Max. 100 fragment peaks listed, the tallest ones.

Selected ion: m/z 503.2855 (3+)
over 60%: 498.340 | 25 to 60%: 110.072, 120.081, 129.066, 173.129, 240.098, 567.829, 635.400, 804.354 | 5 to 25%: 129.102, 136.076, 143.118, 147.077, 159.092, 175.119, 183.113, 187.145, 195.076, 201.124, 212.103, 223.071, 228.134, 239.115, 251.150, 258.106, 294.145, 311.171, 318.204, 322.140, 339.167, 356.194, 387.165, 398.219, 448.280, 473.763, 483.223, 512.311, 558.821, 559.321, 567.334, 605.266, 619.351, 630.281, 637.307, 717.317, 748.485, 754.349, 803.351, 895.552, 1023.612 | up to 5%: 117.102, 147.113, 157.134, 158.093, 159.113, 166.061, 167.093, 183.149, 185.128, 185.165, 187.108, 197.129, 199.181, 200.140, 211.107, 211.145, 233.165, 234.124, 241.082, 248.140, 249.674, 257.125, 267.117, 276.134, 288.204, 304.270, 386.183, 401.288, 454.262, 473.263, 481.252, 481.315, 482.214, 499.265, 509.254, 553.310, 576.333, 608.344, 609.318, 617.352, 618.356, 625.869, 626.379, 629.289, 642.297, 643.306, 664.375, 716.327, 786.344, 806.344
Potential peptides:
- EQVQQFLHPLLR: 0.99
Modified residues: none; Calculated monoisotopic mass: 1506.8307 Da; Error: +2.6 ppm; Intensity explained: 48%; Cleavages seen: 9 of 11; Species: Toxoplasma gondii; Observed mass: 1506.835 Da; Order taken from the database: E1-Q2, V3-Q4
Peak identities: 175.119 [y1], 288.204 [y2], 401.288 [y3], 498.340 [y4], 249.674 [y4++], 635.400 [y5], 318.204 [y5++], 748.485 [y6], 895.552 [y7], 448.280 [y7++], 1023.612 [y8], 512.311 [y8++], 625.869 [y10++], 258.106 [b2], 158.093 [y1-NH3], 481.315 [y4-NH3], 567.829 [y9-NH3++], 240.098 [b2-H2O], 241.082 [b2-NH3], 339.167 [b3-H2O], 183.149 [int(PL-CO)], 200.140 [int(QV-CO)], 211.145 [int(PL)], 228.134 [int(QV)], 248.140 [int(QF-CO)], 251.150 [int(LH)], 257.125 [int(QQ)], 276.134 [int(QF)], 356.194 [int(QVQ)], 398.219 [int(FLH)], 110.072 [Imm-H], 120.081 [Imm-F]

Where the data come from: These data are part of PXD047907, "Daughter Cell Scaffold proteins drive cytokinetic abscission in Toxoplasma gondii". The sample comes from Toxoplasma gondii GT1. Proteolysis was carried out with trypsin. Run on Q Exactive.